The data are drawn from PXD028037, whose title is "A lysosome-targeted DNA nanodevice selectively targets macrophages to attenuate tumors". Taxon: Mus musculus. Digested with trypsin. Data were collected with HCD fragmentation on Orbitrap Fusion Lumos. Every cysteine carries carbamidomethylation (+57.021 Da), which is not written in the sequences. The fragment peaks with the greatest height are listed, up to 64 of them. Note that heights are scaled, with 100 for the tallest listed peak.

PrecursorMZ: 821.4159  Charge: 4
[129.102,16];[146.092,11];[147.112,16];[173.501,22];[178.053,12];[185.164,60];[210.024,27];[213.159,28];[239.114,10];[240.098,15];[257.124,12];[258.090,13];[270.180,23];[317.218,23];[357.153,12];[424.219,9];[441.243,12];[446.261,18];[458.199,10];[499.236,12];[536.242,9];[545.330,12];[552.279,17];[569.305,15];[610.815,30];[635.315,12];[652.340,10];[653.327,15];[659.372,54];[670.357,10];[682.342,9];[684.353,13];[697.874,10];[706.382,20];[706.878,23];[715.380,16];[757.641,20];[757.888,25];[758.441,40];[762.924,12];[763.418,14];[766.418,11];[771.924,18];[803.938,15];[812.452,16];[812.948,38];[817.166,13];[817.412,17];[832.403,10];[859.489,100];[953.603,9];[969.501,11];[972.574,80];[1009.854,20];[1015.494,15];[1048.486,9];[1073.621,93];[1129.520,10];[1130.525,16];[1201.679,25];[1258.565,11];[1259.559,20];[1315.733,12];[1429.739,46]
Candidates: {"QQPCLQTVGIKPQMLIGAGNTSQSTHMTQK": "low"}
Measured neutral mass: 3281.634 Da
Annotated peaks: 129.102 [y1-18]; 147.112 [y1]; 239.114 [b2-18]; 240.098 [b2-17]; 257.124 [b2]; 817.166 [p-17^4]; 817.412 [p-17^4 iso1]; 832.403 [y7]; 1015.494 [y19^2]; 1130.525 [y10-18]
Further peaks fit a co-eluting peptide: VLGGNQTLTVNVEGIK, charge 2, m/z 821.46; its peaks: 213.159 [b2]; 270.180 [b3]; 317.218 [y3]; 441.243 [b5]; 446.261 [y4]; 545.330 [y5]; 569.305 [b6]; 659.372 [y6]; 758.441 [y7]; 859.489 [y8]; 972.574 [y9]; 1073.621 [y10]; 1201.679 [y11]